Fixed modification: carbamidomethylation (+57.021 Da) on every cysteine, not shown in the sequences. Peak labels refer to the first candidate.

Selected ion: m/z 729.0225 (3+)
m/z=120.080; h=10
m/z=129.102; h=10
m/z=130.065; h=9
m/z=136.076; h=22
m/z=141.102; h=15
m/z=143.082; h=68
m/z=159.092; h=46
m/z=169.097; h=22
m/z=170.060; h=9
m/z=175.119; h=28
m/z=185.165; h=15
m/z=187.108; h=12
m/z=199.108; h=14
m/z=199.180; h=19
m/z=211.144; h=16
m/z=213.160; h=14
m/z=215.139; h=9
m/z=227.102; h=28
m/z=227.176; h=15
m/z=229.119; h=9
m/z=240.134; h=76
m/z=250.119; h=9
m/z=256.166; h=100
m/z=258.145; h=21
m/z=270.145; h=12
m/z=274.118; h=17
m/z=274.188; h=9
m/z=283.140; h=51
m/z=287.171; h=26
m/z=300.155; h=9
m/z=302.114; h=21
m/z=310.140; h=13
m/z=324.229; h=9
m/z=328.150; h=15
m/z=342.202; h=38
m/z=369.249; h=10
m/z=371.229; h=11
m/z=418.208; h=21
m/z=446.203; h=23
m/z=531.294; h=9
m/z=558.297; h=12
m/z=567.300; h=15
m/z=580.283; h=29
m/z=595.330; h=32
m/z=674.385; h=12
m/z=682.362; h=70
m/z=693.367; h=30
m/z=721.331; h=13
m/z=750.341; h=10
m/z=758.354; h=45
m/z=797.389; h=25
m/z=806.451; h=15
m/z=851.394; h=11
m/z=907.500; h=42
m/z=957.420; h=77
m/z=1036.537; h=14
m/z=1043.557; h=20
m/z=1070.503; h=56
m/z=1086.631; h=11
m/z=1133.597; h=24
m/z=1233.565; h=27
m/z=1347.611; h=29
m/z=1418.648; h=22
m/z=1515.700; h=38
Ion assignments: 175.119 (y1); 274.188 (y2); 595.330 (y5); 682.362 (y6); 797.389 (y7); 957.420 (y8); 1070.503 (y9); 1233.565 (y10); 1347.611 (y11); 1418.648 (y12); 1515.700 (y13); 758.354 (y13 2+); 851.394 (y14 2+); 143.082 (b1); 256.166 (b2); 369.249 (b3); 141.102 (int. PA-CO); 169.097 (int. PA); 199.180 (int. LI-CO); 227.176 (int. LI); 229.119 (int. ID); 274.118 (int. DW-CO); 283.140 (int. PAN); 302.114 (int. DW); 342.202 (int. LID); 446.203 (int. PANY); 136.076 (imm. Y); 159.092 (imm. W)
ID: [+43.0058]-VLIDWPANYLCDSPSHVR
Reliability: very high
Modified residues: carbamylation on the N-terminus | Matched intensity: 60% | Species: Homo sapiens | Precursor neutral mass: 2184.046 Da

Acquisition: Sample from Homo sapiens. Sample conditions: clinical group: histologically normal; time: adult; material: monocytes; extract: basic reversed-phase peptide fractionation; method: basic reversed-phase fractionation, LTQ Orbitrap Elite; fraction: 04. Peptides were generated by digestion with trypsin. Note that fragmentation was by HCD.